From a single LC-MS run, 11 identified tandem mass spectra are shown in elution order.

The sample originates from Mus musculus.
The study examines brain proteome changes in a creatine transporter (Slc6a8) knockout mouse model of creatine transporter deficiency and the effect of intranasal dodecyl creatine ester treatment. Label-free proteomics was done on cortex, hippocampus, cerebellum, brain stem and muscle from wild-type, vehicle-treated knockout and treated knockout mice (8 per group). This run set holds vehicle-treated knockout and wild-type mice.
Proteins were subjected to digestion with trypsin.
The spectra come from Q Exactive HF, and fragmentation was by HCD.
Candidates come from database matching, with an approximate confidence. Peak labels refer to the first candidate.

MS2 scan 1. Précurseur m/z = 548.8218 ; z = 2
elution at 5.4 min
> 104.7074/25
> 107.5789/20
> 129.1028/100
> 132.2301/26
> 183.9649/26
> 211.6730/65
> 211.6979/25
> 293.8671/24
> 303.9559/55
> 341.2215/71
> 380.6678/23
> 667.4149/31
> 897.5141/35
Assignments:
- y3 +PPK, 341.2215
- y6 +PKT, 667.4149
- y8 +ET, 897.5141
- y1-18, 129.1028
Best candidate: AKETPKTPPK (highly likely)
Elemental formula: C49H85N13O15
Calculated mass: 1095.6288 Da
Intensity explained: 45%
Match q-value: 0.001

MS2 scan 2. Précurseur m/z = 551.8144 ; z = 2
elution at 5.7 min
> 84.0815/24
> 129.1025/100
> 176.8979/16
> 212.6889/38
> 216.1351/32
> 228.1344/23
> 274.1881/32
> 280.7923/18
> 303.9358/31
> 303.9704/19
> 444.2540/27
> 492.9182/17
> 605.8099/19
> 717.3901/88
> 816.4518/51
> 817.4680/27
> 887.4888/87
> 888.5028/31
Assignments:
- y2 +VR, 274.1881
- y6, 717.3901
- y7 +V, 816.4518
- y8 +A, 887.4888
- y8^2, 444.2540
- b2 +SK, 216.1351
- internal AVG, 228.1344
- imm K-17, 84.0815
Best candidate: SKAVGEKEVR (highly likely)
Elemental formula: C46H83N15O16
Calculated mass: 1101.6142 Da
Intensity explained: 53%
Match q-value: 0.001

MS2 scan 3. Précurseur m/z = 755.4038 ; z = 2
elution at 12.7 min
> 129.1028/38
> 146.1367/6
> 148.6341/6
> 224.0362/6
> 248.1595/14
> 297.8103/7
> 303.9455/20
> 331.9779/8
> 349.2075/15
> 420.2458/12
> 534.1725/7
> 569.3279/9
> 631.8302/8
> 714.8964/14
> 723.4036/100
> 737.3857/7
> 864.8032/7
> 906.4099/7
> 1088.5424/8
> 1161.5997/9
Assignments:
- y2 +TK, 248.1595
- y3 +T, 349.2075
- y4 +A, 420.2458
- b10, 1161.5997
- b11^2 +T, 631.8302
- y1-18, 129.1028
- prec-64^2, 723.4036
Best candidate: LKETDRM(+15.99)SIATTK (highly likely)
Elemental formula: C62H112N18O23S
Calculated mass: 1508.7868 Da
Intensity explained: 64%
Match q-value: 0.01

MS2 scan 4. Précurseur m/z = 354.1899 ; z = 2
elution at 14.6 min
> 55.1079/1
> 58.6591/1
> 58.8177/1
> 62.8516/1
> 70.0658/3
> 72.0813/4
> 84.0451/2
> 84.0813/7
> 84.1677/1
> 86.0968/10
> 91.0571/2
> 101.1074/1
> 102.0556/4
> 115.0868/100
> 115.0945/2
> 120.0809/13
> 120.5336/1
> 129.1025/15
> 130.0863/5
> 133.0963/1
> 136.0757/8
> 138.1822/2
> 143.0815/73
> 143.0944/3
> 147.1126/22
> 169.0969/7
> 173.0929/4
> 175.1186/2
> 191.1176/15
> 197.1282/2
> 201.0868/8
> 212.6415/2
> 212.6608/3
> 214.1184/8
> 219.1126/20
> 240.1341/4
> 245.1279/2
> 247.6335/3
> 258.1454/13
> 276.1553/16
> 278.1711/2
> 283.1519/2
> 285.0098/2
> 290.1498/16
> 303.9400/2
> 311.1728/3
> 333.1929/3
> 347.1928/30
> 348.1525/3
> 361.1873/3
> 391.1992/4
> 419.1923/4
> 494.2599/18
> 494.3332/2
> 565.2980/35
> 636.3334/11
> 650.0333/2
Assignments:
- y1 +K, 147.1126
- y2 +E, 276.1553
- y3 +A, 347.1928
- y4 +F, 494.2599
- y4^2, 247.6335
- y5 +A, 565.2980
- y5^2, 283.1519
- y6 +A, 636.3334
- b2 +AA, 143.0815
- b3 +A, 214.1184
- b4 +F, 361.1873
- y1-18, 129.1025
- y1-17, 130.0863
- y2-18, 258.1454
- a2, 115.0868
- a4, 333.1929
- internal AE-28, 173.0929
- internal AF-28, 191.1176
- internal AE, 201.0868
- internal AF, 219.1126
- internal AAF, 290.1498
- internal FAE, 348.1525
- internal AFAE, 419.1923
- imm E-18, 84.0451
- imm K-17, 84.0813
- imm K, 101.1074
- imm E, 102.0556
- imm F, 120.0809
Best candidate: AAAFAEK (almost certain)
Elemental formula: C32H50N8O10
Calculated mass: 706.3650 Da
Intensity explained: 85%
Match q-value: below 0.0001

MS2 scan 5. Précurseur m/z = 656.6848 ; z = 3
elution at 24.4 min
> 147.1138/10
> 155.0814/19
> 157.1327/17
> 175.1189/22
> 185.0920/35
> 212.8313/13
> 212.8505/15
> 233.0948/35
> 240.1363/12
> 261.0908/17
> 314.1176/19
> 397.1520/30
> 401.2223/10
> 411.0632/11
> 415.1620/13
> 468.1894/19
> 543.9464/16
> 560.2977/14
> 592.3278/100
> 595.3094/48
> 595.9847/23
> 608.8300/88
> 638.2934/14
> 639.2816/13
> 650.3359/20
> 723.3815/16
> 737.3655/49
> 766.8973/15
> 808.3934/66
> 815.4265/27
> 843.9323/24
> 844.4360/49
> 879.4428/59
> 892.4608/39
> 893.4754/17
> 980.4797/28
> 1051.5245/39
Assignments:
- y1 +R, 175.1189
- y10^2, 560.2977
- y11^2 +P, 608.8300
- y13^2 +TQ, 723.3815
- y14^2 +S, 766.8973
- y15^2 +P, 815.4265
- y16^2 +G, 843.9323
- y17^2 +P, 892.4608
- y17^3, 595.3094
- a2, 157.1327
- y16^2+i, 844.4360
Best candidate: ALPGPSTQPPATPTSPHRR (highly likely)
Elemental formula: C85H138N28O26
Calculated mass: 1967.0337 Da
Intensity explained: 34%
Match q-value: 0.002

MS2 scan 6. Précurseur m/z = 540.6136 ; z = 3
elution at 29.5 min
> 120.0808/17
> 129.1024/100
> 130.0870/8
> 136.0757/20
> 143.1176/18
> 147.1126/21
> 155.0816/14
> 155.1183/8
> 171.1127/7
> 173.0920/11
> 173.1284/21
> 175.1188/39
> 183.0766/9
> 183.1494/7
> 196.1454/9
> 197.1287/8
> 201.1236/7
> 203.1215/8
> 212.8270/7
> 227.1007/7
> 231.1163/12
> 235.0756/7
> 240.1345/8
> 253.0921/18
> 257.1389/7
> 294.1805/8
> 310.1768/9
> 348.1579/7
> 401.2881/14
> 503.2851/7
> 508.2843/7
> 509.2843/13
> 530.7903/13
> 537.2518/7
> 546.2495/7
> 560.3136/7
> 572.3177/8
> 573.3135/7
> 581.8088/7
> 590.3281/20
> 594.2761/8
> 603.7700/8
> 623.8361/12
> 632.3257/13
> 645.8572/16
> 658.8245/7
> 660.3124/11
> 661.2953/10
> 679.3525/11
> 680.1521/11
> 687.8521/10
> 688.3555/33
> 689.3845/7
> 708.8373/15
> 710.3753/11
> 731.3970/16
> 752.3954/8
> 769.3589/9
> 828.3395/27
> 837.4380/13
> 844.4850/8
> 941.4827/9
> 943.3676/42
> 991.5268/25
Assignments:
- y1 +K, 147.1126
- y7^2, 508.2843
- y8^2 +Q, 572.3177
- y9^2 +F, 645.8572
- y10^2 +E, 710.3753
- y1-18, 129.1024
- y1-17, 130.0870
- b2-18, 183.0766
- a2, 173.0920
- imm F, 120.0808
Best candidate: EAEFQRQEWIRK (highly likely)
Elemental formula: C72H110N22O21
Calculated mass: 1618.8216 Da
Intensity explained: 24%
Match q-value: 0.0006

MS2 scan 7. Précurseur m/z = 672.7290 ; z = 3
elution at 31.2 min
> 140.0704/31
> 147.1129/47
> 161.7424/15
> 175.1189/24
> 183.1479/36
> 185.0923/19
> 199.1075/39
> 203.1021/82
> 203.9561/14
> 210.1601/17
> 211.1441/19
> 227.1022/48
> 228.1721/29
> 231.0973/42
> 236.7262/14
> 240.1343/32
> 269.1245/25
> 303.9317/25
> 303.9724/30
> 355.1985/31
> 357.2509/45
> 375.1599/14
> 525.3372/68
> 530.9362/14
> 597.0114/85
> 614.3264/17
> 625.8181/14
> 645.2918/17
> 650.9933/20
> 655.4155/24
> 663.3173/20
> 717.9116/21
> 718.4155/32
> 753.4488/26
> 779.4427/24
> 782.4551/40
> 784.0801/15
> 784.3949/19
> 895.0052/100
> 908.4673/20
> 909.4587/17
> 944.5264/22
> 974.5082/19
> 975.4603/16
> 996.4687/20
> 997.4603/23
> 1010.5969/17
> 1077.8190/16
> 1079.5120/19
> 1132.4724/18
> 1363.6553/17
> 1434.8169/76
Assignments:
- y1 +K, 147.1129
- y3 +PL, 357.2509
- y5 +PA, 525.3372
- y7 +VE, 753.4488
- y9 +EK, 1010.5969
- y13, 1434.8169
- y13^2, 717.9116
- y16^2 +PEK, 895.0052
- y16^3, 597.0114
- y17^2 +V, 944.5264
- b2 +KV, 228.1721
- b2-18, 210.1601
- b2-17, 211.1441
- internal PEK, 355.1985
- y13^2+i, 718.4155
Best candidate: KVPEKPEVVEKVEPAPLK (highly likely)
Elemental formula: C93H158N22O27
Calculated mass: 2015.1667 Da
Intensity explained: 41%
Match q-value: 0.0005

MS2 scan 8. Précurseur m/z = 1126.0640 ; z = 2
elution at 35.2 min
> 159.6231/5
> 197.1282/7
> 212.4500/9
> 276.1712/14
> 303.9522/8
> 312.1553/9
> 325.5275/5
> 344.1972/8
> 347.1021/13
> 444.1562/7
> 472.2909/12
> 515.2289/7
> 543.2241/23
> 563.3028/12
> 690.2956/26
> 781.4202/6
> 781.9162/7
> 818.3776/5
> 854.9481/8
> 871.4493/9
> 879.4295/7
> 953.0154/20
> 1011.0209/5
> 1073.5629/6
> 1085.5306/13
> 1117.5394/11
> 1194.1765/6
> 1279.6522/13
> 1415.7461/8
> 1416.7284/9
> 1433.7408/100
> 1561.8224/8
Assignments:
- y5, 563.3028
- y12, 1279.6522
- y14 +PG, 1433.7408
- y15 +K, 1561.8224
- y15^2, 781.4202
- y16^2 +F, 854.9481
- y18^2 +PV, 953.0154
- b3 +AC(+57.02)D, 347.1021
- b4 +P, 444.1562
- b5 +V, 543.2241
- b6 +F, 690.2956
- b7 +K, 818.3776
- y14-18, 1415.7461
- y14-17, 1416.7284
- a5, 515.2289
- prec-17^2, 1117.5394
- internal PV, 197.1282
- internal FK, 276.1712
- internal DPV, 312.1553
- internal PVF, 344.1972
- internal PVFK, 472.2909
- y15^2+i, 781.9162
Best candidate: AC(+57.02)DPVFKPGPPTNAHVVDTTK (highly likely)
Elemental formula: C99H155N27O31S
Calculated mass: 2250.1103 Da
Intensity explained: 82%
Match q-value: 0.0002

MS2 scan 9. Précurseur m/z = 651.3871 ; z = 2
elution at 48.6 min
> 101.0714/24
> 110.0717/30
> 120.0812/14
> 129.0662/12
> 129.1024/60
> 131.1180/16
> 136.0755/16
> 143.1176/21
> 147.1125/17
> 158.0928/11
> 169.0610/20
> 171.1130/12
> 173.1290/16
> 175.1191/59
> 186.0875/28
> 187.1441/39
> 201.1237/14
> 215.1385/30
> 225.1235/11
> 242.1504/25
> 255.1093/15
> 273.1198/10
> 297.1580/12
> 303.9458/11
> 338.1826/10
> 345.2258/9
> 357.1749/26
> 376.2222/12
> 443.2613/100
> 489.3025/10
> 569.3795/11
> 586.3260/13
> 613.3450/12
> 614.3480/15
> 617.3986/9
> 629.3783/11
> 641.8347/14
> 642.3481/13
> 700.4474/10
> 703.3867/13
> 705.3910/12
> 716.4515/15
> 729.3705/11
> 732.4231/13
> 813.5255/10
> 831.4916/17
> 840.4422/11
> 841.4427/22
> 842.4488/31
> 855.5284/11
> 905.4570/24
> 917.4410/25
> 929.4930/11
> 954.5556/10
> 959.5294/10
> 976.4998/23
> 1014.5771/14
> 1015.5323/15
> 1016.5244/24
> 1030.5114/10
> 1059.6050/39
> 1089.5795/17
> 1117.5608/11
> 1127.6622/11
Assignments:
- y1 +R, 175.1191
- y5, 569.3795
- y6 +F, 716.4515
- b2 +AG, 129.0662
- b10, 1014.5771
- b11 +I, 1127.6622
- y1-17, 158.0928
- y7-17, 855.5284
- a2, 101.0714
- imm F, 120.0812
Best candidate: AGTTVRFPAIIR (highly likely)
Elemental formula: C59H100N18O15
Calculated mass: 1300.7616 Da
Intensity explained: 15%
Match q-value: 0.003
Another precursor seems to contribute: TLLASEEAIAASK (2+), giving y1 147.1125, b2 215.1385, y4 376.2222, y5 489.3025, y9 905.4570, y10 976.4998, y11 1089.5795

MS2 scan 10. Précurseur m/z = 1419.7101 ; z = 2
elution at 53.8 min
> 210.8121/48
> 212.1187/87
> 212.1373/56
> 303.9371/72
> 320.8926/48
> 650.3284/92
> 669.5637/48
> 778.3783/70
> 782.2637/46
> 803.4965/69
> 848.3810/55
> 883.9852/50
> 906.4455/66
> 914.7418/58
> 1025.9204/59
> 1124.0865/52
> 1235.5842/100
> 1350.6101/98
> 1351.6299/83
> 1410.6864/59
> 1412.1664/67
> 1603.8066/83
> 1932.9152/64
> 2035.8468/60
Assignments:
- y7, 803.4965
- y14, 1603.8066
- b6, 650.3284
- b7 +Q, 778.3783
- b8 +Q, 906.4455
- b11 +TLD, 1235.5842
- b12 +D, 1350.6101
- prec-18^2, 1410.6864
Best candidate: ALQEAHQQTLDDLQAEEDKVNTLTK (highly likely)
Elemental formula: C119H196N34O46
Calculated mass: 2837.4043 Da
Intensity explained: 40%
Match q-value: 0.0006

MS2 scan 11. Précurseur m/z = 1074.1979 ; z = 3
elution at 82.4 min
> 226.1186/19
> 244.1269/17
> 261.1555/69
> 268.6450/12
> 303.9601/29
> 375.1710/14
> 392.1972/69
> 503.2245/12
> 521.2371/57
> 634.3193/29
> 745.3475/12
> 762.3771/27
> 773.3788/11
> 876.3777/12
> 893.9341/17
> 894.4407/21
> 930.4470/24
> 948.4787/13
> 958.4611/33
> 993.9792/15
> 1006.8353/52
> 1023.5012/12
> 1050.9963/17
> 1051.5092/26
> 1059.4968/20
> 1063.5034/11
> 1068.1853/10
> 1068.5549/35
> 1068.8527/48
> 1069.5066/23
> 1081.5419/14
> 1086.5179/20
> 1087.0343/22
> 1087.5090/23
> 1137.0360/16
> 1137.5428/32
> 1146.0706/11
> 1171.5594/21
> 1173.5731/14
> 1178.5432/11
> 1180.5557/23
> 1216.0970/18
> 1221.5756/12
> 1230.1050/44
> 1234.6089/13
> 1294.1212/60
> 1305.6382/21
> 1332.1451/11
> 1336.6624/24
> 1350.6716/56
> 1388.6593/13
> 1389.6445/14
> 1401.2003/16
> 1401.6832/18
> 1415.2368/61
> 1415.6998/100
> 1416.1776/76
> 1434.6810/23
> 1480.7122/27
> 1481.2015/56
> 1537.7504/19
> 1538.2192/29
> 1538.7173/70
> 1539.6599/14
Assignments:
- y2 +NK, 261.1555
- y3 +M, 392.1972
- y4 +E, 521.2371
- y5 +I, 634.3193
- y6 +Q, 762.3771
- y8 +SV, 948.4787
- y12, 1234.6089
- y13 +A, 1305.6382
- y14 +E, 1434.6810
- y20^2, 1081.5419
- y21^2 +E, 1146.0706
- y27^3, 1006.8353
- b8, 930.4470
- b9 +E, 1059.4968
- b12 +ISE, 1388.6593
- b15^2 +RLE, 893.9341
- b16^2 +E, 958.4611
- b17^2 +A, 993.9792
- b19^2 +GG, 1050.9963
- b20^2 +A, 1086.5179
- b21^2 +T, 1137.0360
- b22^2 +S, 1180.5557
- b23^2 +V, 1230.1050
- b24^2 +Q, 1294.1212
- b25^2 +I, 1350.6716
- b27^2 +EM, 1480.7122
- b28^2 +N, 1537.7504
- y2-17, 244.1269
- y3-17, 375.1710
- y4-18, 503.2245
- y6-17, 745.3475
- y15-18^2, 773.3788
- y21-17^2, 1137.5428
- y25-17^2, 1401.2003
- b22-18^2, 1171.5594
- b23-17^2, 1221.5756
- prec-18^3, 1068.1853
- b15^2+i, 894.4407
- b27^2+i, 1481.2015
Best candidate: SDLSRELEEISERLEEAGGATSVQIEMNK (almost certain)
Elemental formula: C132H222N38O53S
Calculated mass: 3219.5565 Da
Intensity explained: 59%
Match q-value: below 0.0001